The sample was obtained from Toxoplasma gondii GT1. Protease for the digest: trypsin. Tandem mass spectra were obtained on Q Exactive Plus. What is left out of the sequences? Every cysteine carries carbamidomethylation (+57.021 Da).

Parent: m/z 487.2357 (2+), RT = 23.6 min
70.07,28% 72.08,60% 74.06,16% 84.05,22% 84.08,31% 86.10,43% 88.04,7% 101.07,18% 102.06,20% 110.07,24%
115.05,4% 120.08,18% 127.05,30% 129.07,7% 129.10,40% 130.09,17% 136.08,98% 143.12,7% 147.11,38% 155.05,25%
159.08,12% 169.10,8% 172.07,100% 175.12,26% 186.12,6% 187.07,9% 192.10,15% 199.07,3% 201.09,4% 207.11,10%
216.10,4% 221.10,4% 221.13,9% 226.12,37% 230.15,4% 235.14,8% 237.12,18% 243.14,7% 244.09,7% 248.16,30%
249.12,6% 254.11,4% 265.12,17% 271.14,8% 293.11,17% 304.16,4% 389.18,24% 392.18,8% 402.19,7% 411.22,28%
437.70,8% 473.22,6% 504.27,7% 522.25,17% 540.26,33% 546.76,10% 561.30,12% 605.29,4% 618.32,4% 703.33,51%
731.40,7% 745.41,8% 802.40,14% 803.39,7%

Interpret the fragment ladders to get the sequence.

The precursor at m/z 487.2357 with charge 2+ has a neutral mass of 972.457 Da.

y ladder, starting at 19.018 for water plus a proton, read from the C-terminus:
y1 147.11: +128.09 = K
y2 248.16: +101.05 = T
y3 411.22: +163.06 = Y
y4 540.26: +129.04 = E
y5 703.33: +163.07 = Y
y6 802.40: +99.07 = V
The whole peptide (MH+) lies 171.06 above the last y ion, matching maybe G + N; order not shown

b-ion ladder, read starting at the N-terminus, from a single proton (1.007):
b2 172.07: +171.06 = maybe G + N; order not shown
b3 271.14: +99.07 = V

Together the steps give {171.06}VYEYTK, with each open stretch written as its mass.

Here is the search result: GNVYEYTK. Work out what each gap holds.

171.06 = GN (calculated 171.064)
Whole peptide: calculated 972.455 Da, measured 972.457.

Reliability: 99%
Fragment matches:
y1	147.11
y2	248.16
y3	411.22
y4	540.26
y5	703.33
y6	802.40
b2	172.07
b3	271.14
y1-H2O	129.10
y1-NH3	130.09
y2-H2O	230.15
y4-H2O	522.25
b2-NH3	155.05
b3-NH3	254.11
a3	243.14
int. YT-CO	237.12
int. YT	265.12
int. YE	293.11
int. VYE	392.18
imm(V)	72.08
imm(T)	74.06
imm(E-H2O)	84.05
imm(K-NH3)	84.08
imm(E)	102.06
imm(Y)	136.08